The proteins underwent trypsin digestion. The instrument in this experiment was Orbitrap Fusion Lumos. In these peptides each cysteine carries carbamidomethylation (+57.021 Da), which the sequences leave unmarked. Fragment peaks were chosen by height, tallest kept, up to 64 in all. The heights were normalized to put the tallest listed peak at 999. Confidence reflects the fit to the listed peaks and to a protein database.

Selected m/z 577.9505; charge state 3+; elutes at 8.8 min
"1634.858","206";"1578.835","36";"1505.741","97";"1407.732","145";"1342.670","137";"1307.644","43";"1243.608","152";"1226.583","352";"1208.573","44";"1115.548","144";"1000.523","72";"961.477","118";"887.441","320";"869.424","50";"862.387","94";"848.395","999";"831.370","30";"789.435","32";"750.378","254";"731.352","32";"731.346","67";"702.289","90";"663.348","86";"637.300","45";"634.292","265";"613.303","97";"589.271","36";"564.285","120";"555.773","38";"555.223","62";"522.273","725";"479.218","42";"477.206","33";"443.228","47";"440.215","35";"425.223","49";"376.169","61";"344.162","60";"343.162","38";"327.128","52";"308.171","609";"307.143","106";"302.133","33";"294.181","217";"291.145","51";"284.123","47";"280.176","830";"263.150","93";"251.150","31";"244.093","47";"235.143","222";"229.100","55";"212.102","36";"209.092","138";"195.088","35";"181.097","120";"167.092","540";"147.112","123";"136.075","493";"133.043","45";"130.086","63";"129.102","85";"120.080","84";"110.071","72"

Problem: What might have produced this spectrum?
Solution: EPYVQDIHSVGSLCK, probability 99%

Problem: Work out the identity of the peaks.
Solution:
imm. H 110.071
y1-H2O 129.102
y1-NH3 130.086
imm. C(cam) 133.043
imm. Y 136.075
y1 147.112
b2-H2O 209.092
y2 307.143
internal VQD 343.162
y5 564.285
y6 663.348
y7 750.378
y8-H2O 869.424
y8 887.441
y9 1000.523
y10 1115.548
y11-NH3 1226.583
y11 1243.608
y12 1342.670
y13 1505.741

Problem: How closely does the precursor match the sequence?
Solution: The error is -0.1 ppm relative to the theoretical m/z of 577.9505.

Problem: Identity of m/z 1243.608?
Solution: At m/z 1243.608 the ion is y11, which denotes the last 11 residues (QDIHSVGSLCK), charge 1+.

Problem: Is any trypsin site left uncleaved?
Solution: None were missed.